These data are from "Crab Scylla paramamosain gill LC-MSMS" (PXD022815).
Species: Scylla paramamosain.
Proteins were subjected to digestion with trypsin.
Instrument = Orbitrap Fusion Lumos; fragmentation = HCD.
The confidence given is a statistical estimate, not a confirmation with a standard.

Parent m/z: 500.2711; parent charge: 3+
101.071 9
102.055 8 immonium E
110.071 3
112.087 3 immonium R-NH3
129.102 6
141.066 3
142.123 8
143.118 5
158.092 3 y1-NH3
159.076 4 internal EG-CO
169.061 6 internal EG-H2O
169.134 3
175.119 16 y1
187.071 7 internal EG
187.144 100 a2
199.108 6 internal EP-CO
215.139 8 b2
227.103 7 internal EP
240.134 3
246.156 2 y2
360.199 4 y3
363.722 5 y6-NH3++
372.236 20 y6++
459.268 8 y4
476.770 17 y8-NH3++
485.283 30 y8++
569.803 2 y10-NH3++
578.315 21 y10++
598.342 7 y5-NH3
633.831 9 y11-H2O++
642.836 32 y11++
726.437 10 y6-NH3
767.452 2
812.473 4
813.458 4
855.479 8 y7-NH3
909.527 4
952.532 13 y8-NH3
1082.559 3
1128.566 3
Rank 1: TIEGEPEKRVNAR [firm]
Modifications: none; Formula: C62H107N21O22; Precursor error: +1.0 ppm; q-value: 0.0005